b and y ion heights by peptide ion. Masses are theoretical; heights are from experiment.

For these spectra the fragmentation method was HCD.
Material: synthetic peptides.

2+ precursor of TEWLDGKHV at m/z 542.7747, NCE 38
[118.0863,5] [y1]
[231.0975,40] [b2]
[255.1452,100] [y2]
[383.2401,5] [y3]
[417.1768,7] [b3]
[440.2616,23] [y4]
[555.2885,32] [y5]
[668.3726,33] [y6]
[854.4519,20] [y7]

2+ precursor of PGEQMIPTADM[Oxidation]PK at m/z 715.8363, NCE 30
[147.1128,6] [y1]
[155.0815,8] [b2]
[244.1656,12] [y2]
[284.1241,26] [b3]
[391.2010,8] [y3]
[412.1827,22] [b4]
[506.2279,3] [y4]
[543.2231,36] [b5]
[577.2650,2] [y5]
[656.3073,28] [b6]
[678.3127,3] [y6]
[775.3655,100] [y7]
[888.4495,18] [y8]
[1019.4900,12] [y9]
[1040.4717,3] [b10]
[1147.5486,5] [y10]
[1333.6127,5] [y12]

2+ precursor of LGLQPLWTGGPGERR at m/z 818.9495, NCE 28
[171.1128,8] [b2]
[175.1190,42] [y1]
[284.1969,21] [b3]
[331.2201,52] [y2]
[412.2554,29] [b4]
[508.2570,9] [y9(2+)]
[613.3254,100] [y11(2+)]
[614.3369,6] [y5]
[622.3923,11] [b6]
[671.3583,7] [y6]
[677.3547,15] [y12(2+)]
[728.3798,12] [y7]
[733.8968,12] [y13(2+)]
[762.4075,20] [y14(2+)]
[808.4716,10] [b7]
[829.4275,22] [y8]
[909.5193,6] [b8]
[1015.5068,12] [y9]
[1128.5908,6] [y10]
[1225.6437,45] [y11]
[1306.6790,16] [b13]
[1462.7802,17] [b14]